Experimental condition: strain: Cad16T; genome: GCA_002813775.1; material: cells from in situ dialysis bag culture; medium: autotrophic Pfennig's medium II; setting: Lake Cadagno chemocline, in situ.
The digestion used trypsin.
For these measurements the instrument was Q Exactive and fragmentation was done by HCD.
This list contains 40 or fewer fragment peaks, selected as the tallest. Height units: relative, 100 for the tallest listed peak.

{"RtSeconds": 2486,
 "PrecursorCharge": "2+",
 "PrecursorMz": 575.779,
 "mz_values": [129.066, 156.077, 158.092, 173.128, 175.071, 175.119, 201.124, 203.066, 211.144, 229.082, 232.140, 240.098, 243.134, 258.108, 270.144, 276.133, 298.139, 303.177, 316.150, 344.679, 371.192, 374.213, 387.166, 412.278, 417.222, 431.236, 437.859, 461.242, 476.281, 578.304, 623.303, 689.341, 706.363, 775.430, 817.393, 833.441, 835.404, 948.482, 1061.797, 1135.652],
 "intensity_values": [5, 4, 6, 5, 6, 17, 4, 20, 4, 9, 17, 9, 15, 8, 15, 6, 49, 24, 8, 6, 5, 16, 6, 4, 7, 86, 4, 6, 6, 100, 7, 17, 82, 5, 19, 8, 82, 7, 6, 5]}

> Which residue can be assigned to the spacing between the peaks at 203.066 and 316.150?
A residue mass of 113.084, that of leucine or isoleucine (L/I), matches the observed gap of 113.084.

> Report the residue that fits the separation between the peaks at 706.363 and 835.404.
Spacing 129.041 -> glutamate (E), residue mass 129.043.

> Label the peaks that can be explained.
175.119 (y1+), 232.140 (y2+), 303.177 (y3+), 374.213 (y4+), 431.236 (y5+), 578.304 (y6+), 706.363 (y7+), 835.404 (y8+), 948.482 (y9+), 203.066 (b2+), 316.150 (b3+), 158.092 (y1-NH3+), 689.341 (y7-NH3+), 817.393 (y8-H2O+), 298.139 (b3-H2O+), 175.071 (a2+), 129.066 (int(GA)), 173.128 (int(SI-CO)), 201.124 (int(SI)), 240.098 (int(EQ-H2O)), 243.134 (int(IE)), 258.108 (int(EQ)), 276.133 (int(QF)), 371.192 (int(IEQ))

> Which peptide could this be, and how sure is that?
DSIEQFGAAGR
How sure: 0.99
Close rivals: none

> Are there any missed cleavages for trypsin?
No, none.

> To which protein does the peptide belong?
Glutamyl-tRNA amidotransferase (THSYN_20830, A0A2K8UIA4), residues 61 to 71.